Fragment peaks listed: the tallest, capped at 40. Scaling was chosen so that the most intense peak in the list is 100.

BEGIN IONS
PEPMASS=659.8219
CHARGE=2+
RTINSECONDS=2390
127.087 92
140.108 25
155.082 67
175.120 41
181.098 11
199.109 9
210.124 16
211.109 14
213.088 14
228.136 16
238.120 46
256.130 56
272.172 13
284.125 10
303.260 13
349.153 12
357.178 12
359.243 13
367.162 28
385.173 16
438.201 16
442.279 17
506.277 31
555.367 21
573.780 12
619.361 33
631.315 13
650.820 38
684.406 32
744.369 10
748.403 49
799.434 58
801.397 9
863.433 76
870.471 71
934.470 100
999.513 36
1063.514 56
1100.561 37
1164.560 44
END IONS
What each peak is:
y1 +R: 175.12
y2 +K(prop): 359.24
y3 +M(ox): 506.28
y4 +L: 619.36
y5 +E: 748.40
y6 +D: 863.43
y7 +A: 934.47
y8 +E: 1063.51
y9 +T: 1164.56
y10(2+) +P: 631.32
b2 +GP: 155.08
b3 +T: 256.13
b4 +E: 385.17
y3-CH4SO: 442.28
y4-CH4SO: 555.37
y5-CH4SO: 684.41
y6-CH4SO: 799.43
y7-CH4SO: 870.47
y8-CH4SO: 999.51
y9-CH4SO: 1100.56
y9-H2O(2+): 573.78
b3-H2O: 238.12
b4-H2O: 367.16
b5-H2O: 438.20
a2: 127.09
a3: 228.14
a4: 357.18
parent-H2O(2+): 650.82
int PT-H2O: 181.10
int PT: 199.11
Call: GPTEADELM(ox)K(prop)R 0.90
Modifications: oxidation on M9 and propionylation on K10
Elemental formula: C54H91N15O21S
Calculated mass: 1317.6235 Da
Precursor mass error: +4.4 ppm
Explained intensity: 89%
Bond coverage: 10 of 10
From protein: Glucose-6-phosphate 1-dehydrogenase (G6PD, P11413)
Stretches of unproven order: none

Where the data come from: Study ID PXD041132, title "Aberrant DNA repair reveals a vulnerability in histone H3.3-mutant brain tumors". The material is from Homo sapiens. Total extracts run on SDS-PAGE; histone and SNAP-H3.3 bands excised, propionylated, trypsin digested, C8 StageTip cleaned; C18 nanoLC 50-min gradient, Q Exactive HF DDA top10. Sample details: strain: U2OS; material: cells (histone gel bands from total extract). Proteolysis: trypsin. Which instrument and fragmentation? Q Exactive HF and HCD.